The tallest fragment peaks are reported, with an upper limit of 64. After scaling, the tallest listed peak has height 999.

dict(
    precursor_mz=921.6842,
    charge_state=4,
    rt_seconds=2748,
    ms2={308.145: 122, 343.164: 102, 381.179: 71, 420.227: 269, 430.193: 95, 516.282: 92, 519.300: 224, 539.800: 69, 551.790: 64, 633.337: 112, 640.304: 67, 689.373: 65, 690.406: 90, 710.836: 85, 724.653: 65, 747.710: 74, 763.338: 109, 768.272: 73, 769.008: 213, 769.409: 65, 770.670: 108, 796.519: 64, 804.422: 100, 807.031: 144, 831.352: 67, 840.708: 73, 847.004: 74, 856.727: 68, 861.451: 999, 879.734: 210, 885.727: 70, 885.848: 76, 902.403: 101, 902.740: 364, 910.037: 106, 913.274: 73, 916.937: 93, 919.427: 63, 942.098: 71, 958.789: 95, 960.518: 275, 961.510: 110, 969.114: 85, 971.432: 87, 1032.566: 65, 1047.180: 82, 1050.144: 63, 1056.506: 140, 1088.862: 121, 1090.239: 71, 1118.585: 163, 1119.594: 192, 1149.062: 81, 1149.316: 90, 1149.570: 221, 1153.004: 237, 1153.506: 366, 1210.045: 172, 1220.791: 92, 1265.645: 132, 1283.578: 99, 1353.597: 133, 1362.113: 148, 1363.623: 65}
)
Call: ALENDPDC[Carbamidomethyl]RHVIPMDPN[Deamidated]TNDLFSAVGDGIVLC[Carbamidomethyl]K (prob. 40%) or ALENDPDC[Carbamidomethyl]RHVIPMDPNTN[Deamidated]DLFSAVGDGIVLC[Carbamidomethyl]K (prob. 30%) or ALENDPDC[Carbamidomethyl]RHVIPMDPNTNDLFSAVGDGIVLC[Carbamidomethyl]K at M+1 (prob. 5%)
Peak annotations (top candidate): 343.164 is int(NDL), 420.227 is y3, 516.282 is y10 2+, 519.300 is y4, 633.337 is y12 2+, 640.304 is b6, 710.836 is b12 2+, 804.422 is y7, 807.031 is b21 3+, 861.451 is y8, 960.518 is y9, 1118.585 is y11, 1119.594 is y11 isotope, 1153.506 is b20 2+, 1210.045 is b21 2+, 1265.645 is y12, 1283.578 is b22 2+, 1353.597 is b24-H2O 2+

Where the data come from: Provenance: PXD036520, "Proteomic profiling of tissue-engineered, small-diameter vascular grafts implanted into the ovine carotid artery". Taxonomy: Ovis aries. The peptides result from digestion with trypsin. Analysis was carried out on timsTOF Pro.